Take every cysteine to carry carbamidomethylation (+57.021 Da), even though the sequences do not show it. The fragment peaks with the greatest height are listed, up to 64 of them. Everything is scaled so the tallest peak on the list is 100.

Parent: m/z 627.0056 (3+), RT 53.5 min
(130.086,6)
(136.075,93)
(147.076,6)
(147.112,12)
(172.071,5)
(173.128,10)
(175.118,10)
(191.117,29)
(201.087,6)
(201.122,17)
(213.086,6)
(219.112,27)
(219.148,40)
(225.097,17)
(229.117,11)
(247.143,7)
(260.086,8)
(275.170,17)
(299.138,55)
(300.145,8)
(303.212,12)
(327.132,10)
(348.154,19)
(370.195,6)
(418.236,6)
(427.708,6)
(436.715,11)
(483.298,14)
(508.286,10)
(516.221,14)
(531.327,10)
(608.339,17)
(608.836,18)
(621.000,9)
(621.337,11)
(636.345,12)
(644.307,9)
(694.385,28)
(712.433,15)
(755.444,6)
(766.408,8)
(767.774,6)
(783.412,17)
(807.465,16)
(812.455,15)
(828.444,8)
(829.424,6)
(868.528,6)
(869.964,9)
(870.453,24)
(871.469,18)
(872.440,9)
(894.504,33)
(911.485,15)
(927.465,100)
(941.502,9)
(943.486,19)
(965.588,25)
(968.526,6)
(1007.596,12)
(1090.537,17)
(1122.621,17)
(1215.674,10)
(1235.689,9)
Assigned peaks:
136.075	Y immonium
894.504	y7
694.385	y5
871.469	y15²⁺
225.097	b2
1122.621	y9
807.465	y6
516.221	b5
147.112	y1
1007.596	y8
303.212	y2
436.715	b8²⁺
621.337	precursor-NH3³⁺
531.327	y4
872.440	b8
644.307	b6
621.000	precursor-H2O³⁺
1235.689	y10
427.708	b8-H2O²⁺
130.086	y1-NH3
370.195	b7-H2O²⁺
418.236	y3
Putative IDs:
#1 HSGAYKIDISLYLDRK | 0.99
Modified residues: none | Elemental formula: C85H135N23O25 | Mass error: -2.6 ppm | Share of listed intensity explained: 35% | Bonds covered: 13 of 15 | Source protein: Apolipophorins (100120378, A0A7M7G5E8) | Position in protein: 2172-2187 | Order not shown by the fragments: G3-Y5

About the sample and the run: The sample comes from Nasonia vitripennis. Cleavage enzyme: trypsin. These spectra were measured on Q Exactive HF.